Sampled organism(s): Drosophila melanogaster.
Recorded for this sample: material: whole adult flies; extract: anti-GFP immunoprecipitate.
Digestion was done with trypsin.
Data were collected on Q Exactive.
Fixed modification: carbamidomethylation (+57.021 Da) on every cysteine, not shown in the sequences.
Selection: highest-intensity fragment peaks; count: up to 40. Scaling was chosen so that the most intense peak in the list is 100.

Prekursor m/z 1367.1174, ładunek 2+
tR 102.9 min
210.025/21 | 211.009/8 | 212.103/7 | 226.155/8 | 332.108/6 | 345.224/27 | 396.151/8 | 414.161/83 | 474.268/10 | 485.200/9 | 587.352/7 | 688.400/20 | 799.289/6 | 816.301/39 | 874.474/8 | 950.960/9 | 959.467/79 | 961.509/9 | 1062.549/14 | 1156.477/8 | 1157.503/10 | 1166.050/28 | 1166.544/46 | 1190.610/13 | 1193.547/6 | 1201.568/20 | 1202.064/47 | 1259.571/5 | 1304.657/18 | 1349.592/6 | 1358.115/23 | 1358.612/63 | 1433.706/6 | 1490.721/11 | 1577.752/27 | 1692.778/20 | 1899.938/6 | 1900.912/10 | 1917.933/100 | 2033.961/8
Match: ESDAPNSDPKDSGENGATSWTLEGLR
How sure: 99%
Modifications: none
Formula: C112H173N33O47
Monoisotopic mass: 2732.2162 Da
Intensity explained: 90%
Protein match: RNA polymerase II transcriptional coactivator (Ssb-c31a, Q9VLR5)
Observed mass: 2732.220 Da
Residues whose order the peaks leave open: E1-D3, P5-D8, P9-K10, G16-A17, G24-R26
Fragment ions: internal PN at 212.103, internal PK at 226.155, b3 at 332.108, y3 at 345.224, internal PNSD at 414.161, y4 at 474.268, y5 at 587.352, y6 at 688.400, b8 at 816.301, y7 at 874.474, y18-NH3++ at 950.960, y18++ at 959.467, y8 at 961.509, y9 at 1062.549, b11 at 1156.477, y22++ at 1166.050, y22++ 13C at 1166.544, y11 at 1190.610, y23++ at 1201.568, y23++ 13C at 1202.064, y12 at 1304.657, precursor-H2O++ at 1358.115, precursor-NH3++ at 1358.612, y13 at 1433.706, y14 at 1490.721, y15 at 1577.752, y16 at 1692.778, y18-H2O at 1899.938, y18-NH3 at 1900.912, y18 at 1917.933